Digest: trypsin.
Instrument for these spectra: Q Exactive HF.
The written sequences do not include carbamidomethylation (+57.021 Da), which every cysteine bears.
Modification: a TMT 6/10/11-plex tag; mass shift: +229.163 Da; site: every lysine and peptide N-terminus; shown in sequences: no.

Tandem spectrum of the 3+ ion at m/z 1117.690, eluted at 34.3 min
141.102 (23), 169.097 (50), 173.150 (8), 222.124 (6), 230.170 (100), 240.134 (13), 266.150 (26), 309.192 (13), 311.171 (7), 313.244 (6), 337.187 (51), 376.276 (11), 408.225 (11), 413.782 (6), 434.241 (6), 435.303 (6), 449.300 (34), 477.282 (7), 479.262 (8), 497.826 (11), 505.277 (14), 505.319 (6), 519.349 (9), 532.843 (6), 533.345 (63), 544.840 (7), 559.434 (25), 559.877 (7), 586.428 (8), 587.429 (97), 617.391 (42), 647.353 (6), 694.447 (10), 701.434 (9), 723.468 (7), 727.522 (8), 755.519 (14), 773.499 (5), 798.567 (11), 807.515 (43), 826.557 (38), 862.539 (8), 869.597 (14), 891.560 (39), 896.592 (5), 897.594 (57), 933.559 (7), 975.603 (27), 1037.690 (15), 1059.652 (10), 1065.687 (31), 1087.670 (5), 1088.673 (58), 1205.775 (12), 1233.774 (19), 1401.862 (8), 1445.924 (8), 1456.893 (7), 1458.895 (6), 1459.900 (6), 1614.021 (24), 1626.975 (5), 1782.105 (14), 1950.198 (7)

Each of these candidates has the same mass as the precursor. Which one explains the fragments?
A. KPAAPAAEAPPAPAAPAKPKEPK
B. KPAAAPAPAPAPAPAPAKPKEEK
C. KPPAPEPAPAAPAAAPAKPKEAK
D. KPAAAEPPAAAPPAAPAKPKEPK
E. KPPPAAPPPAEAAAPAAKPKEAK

KPAAAPAPAPAPAPAPAKPKEEK, option B.

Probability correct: 0.99
Ion assignments: PA-CO internal = 141.102 | PA internal = 169.097 | intact tag = 230.170 | PAA internal = 240.134 | PAP internal = 266.150 | PAAA internal = 311.171 | APAP internal = 337.187 | y1 = 376.276 | PAAAP internal = 408.225 | b4^2 = 413.782 | PAPAP internal = 434.241 | b5^2 = 449.300 | PAAAPA internal = 479.262 | b6^2 = 497.826 | PAPAPA internal = 505.277 | y2 = 505.319 | b7^2 = 533.345 | y5^2 = 544.840 | a1 = 559.434 | b1 = 587.429 | b9^2 = 617.391 | PAPAK internal = 694.447 | b11^2 = 701.434 | y6^2 = 723.468 | a3 = 727.522 | b3 = 755.519 | y8^2 = 807.515 | b4 = 826.557 | a5 = 869.597 | y10^2 = 891.560 | b5 = 897.594 | y12^2 = 975.603 | a7 = 1037.690 | y14^2 = 1059.652 | b7 = 1065.687 | y5 = 1088.673 | a9 = 1205.775 | b9 = 1233.774 | b11 = 1401.862 | y6 = 1445.924 | y8 = 1614.021 | y10 = 1782.105 | y12 = 1950.198